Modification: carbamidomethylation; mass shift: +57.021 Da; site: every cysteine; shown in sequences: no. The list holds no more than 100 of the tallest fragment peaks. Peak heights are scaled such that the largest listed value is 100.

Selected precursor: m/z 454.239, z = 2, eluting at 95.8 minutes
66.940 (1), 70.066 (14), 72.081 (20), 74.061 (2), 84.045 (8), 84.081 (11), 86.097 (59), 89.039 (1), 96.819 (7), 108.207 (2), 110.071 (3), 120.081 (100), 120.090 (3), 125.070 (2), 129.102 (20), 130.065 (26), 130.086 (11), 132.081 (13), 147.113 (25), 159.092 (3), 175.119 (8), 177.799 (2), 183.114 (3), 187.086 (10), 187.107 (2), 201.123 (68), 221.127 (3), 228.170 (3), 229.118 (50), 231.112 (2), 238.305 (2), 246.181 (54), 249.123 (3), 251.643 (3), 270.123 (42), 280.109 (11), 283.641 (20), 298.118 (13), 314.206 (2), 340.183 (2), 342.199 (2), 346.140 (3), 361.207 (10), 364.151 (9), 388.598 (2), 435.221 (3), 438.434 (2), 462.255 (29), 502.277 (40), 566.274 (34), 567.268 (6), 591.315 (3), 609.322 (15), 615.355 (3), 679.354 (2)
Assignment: DLLPFM(ox)R
Certainty: 75%
Other possibilities: none of these - 25%
Matched peaks: 175.119 y(1) | 566.274 y(4) | 283.641 y(4)^2 | 679.354 y(5) | 340.183 y(5)^2 | 229.118 b(2) | 342.199 b(3) | 502.277 y(4)-64 | 251.643 y(4)-64^2 | 201.123 a(2) | 314.206 a(3) | 70.066 Imm-P | 86.097 Imm-L/I | 120.081 Imm-F

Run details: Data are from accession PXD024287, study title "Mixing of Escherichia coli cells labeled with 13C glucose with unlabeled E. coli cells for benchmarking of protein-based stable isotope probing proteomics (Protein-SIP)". Sample from Escherichia coli. The sample: strain: K-12; material: cell pellet; medium: M9 minimal medium with glucose. Digest: trypsin. Spectra were recorded on Q Exactive Plus using HCD fragmentation.